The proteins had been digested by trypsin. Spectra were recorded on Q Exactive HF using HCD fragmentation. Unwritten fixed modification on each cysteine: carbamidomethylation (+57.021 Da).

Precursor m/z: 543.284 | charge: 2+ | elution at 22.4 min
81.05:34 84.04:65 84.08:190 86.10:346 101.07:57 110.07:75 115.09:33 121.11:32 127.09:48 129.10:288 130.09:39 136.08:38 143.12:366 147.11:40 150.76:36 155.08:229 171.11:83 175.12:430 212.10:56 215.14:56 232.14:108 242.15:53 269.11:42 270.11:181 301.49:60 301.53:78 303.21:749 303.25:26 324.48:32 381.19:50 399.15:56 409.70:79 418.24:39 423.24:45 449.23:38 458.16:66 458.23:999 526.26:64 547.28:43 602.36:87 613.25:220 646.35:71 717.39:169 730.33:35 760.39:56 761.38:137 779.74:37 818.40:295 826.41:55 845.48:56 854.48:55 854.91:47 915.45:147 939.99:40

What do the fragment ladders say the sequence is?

Neutral precursor mass: 1084.553 Da, from m/z 543.284 at charge 2+.

Reading from the C-terminal end, the y series starts at water plus a proton (19.018):
y1 175.12: +156.10 = R
y2 303.21: +128.09 = K
y3 418.24: +115.03 = D
y5 646.35: +228.11 = perhaps D + L/I, or E + V, or M + P (order unknown)
y6 761.38: +115.03 = D
y7 818.40: +57.02 = G
y8 915.45: +97.05 = P
Difference between MH+ and the last y ion: 170.11 = perhaps A + V, or G + L/I (order unknown)

That gives <gap 170.11>PGD<gap 228.11>DKR; these steps do not settle the rest.

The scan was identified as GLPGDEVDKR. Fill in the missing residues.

GL weighs 170.106, for the gap of 170.11.
EV weighs 228.111, for the gap of 228.11.
Calculated mass 1084.551 Da; observed 1084.553 Da.

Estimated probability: 99%
Assigned peaks: 84.04 E-H2O immonium; 84.08 K-NH3 immonium; 86.10 L/I immonium; 127.09 int(PG-CO); 143.12 a2; 155.08 int(PG); 171.11 b2; 175.12 y1; 270.11 int(PGD); 303.21 y2; 381.19 y6 2+; 399.15 int(PGDE); 409.70 y7 2+; 418.24 y3; 449.23 y8-H2O 2+; 458.23 y8 2+; 613.25 int(PGDEVD); 646.35 y5; 761.38 y6; 818.40 y7; 915.45 y8